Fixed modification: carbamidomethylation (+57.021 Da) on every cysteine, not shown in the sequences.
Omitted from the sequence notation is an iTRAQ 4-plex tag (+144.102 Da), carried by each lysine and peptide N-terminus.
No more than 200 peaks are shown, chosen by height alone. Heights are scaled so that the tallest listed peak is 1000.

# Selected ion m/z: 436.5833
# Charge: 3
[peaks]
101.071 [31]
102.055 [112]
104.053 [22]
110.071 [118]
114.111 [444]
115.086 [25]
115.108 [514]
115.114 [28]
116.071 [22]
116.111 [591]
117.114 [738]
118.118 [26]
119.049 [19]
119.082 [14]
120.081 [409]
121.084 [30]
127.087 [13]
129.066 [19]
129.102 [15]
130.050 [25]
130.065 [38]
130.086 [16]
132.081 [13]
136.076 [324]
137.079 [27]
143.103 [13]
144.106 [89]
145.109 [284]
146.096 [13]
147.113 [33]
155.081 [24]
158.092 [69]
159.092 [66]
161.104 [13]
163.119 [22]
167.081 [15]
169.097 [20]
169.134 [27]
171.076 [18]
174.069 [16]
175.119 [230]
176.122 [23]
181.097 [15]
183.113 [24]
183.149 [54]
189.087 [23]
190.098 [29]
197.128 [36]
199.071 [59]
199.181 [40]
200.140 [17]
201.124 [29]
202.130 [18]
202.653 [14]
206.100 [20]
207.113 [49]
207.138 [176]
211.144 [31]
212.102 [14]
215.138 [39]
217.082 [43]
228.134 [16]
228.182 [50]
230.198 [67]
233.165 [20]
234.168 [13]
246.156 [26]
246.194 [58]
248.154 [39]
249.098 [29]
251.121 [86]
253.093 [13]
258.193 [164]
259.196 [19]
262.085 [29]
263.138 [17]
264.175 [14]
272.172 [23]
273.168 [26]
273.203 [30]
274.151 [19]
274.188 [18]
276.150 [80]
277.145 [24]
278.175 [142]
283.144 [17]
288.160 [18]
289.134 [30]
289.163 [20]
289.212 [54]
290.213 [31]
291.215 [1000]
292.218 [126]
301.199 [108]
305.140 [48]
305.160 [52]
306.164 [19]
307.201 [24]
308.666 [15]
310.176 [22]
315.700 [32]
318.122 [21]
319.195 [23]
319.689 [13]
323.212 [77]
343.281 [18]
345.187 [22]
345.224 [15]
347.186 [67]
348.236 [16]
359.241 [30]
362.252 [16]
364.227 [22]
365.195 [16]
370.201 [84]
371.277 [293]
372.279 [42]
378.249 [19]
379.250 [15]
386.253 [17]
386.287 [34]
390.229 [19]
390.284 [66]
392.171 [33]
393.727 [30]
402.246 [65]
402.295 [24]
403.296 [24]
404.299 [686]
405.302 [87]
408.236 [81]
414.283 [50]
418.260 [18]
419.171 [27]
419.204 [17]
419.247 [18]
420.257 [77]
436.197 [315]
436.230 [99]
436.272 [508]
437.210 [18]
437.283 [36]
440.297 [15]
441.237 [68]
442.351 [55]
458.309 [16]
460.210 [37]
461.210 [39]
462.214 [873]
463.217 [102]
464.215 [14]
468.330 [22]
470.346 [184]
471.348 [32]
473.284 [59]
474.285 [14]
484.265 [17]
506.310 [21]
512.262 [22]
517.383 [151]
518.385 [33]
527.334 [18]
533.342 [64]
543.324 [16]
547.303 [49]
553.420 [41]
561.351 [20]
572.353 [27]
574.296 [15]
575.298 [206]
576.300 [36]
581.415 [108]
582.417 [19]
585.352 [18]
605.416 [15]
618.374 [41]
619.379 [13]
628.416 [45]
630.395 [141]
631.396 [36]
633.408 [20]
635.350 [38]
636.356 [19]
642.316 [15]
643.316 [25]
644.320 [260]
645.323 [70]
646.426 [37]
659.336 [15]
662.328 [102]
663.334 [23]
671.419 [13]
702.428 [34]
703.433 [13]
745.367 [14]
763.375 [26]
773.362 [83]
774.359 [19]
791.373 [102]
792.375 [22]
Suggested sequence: MADLSELLK
Confidence: 0.90
Other possibilities: none
Precursor error: -9.9 ppm | Backbone bonds with an ion: 8 of 8 | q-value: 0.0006 | Precursor neutral mass: 1306.728 Da | Stretches of unproven order: none
Fragment matches: immonium E 102.055; immonium M 104.053; tag reporter 114.111; tag reporter 115.108; tag reporter 115.114; tag reporter 116.111; tag reporter 117.114; tag reporter isotope 118.118; whole tag 145.109; y2++ 202.653; a1 248.154; y1-H2O 273.203; y1-NH3 274.188; b1 276.150; y1 291.215; y1 isotope 292.218; a2 319.195; b2 347.186; y2-H2O 386.287; y2 404.299; y2 isotope 405.302; b3 462.214; b3 isotope 463.217; y3 517.383; y3 isotope 518.385; a4 547.303; b4 575.298; b4 isotope 576.300; y4-H2O 628.416; b5-H2O 644.320; b5-H2O isotope 645.323; y4 646.426; b5 662.328; b5 isotope 663.334; a6 763.375; b6-H2O 773.362; b6-H2O isotope 774.359; b6 791.373; b6 isotope 792.375

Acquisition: Species: Mus musculus. The sample: material: sperm; itraq mix: Cmtm4 knockout and wild type. Proteins were cut into peptides with trypsin. Spectra from Q Exactive.